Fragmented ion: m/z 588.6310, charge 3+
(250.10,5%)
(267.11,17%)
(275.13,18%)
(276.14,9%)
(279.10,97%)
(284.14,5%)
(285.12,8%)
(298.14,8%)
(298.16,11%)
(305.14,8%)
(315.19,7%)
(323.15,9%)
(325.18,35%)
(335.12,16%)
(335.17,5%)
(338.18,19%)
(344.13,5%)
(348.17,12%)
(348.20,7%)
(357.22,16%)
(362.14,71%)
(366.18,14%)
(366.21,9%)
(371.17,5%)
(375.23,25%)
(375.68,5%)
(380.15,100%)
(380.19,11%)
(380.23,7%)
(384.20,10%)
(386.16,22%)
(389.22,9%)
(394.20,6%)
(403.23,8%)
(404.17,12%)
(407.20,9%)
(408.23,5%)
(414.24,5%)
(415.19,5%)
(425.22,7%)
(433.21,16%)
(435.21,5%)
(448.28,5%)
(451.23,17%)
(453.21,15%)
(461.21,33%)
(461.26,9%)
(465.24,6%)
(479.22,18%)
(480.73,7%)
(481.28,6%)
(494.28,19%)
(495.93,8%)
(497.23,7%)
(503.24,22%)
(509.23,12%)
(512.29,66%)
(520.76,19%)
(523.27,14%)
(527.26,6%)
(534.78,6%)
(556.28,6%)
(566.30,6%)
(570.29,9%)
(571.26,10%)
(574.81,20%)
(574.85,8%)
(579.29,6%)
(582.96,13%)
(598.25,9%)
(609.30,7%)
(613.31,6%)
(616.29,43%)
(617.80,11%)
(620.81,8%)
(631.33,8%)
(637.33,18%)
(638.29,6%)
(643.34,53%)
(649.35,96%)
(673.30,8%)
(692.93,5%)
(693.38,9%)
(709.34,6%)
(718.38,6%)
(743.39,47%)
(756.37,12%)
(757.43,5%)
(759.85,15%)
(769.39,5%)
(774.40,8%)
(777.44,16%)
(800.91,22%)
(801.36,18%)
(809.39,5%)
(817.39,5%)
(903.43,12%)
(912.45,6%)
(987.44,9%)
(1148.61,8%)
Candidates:
1) YDTVHGQWKHHEVK (high)
Modified residues: none; Molecular formula: C80H114N24O22; Precursor error: +9.8 ppm; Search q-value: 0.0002; Source protein: Glyceraldehyde-3-phosphate dehydrogenase 2, cytosolic (GAPC, P08477); Position in protein: 17-30; Residues whose order the peaks leave open: none
Peak identities: 267.11 internal HE, 275.13 internal HH, 279.10 b(2), 315.19 internal WK, 323.15 internal HGQ, 325.18 y(5)^2+, 338.18 internal TVH, 348.17 internal HEV-H2O, 357.22 y(3)-H2O, 362.14 b(3)-H2O, 366.18 internal HEV, 375.23 y(3), 380.15 b(3), 386.16 internal HHE-H2O, 389.22 y(6)^2+, 404.17 internal HHE, 451.23 a(4), 453.21 internal DTVH, 461.21 b(4)-H2O, 479.22 b(4), 494.28 y(4)-H2O, 495.93 y(12)^3+, 503.24 internal HHEV, 509.23 internal HGQW, 512.29 y(4), 566.30 y(9)-NH3^2+, 574.81 y(9)^2+, 582.96 parent-NH3^3+, 616.29 b(5), 617.80 b(10)-H2O^2+, 631.33 y(5)-H2O, 643.34 y(10)^2+, 649.35 y(5), 673.30 b(6), 743.39 y(12)^2+, 759.85 b(12)^2+, 777.44 y(6), 800.91 y(13)^2+, 801.36 b(7), 809.39 b(13)^2+, 987.44 b(8), 1148.61 y(9)

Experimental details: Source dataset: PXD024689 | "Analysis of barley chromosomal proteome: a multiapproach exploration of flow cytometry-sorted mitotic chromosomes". Sample species: Hordeum vulgare. Sample details: strain: Morex. The protease used was trypsin. Spectra from maXis.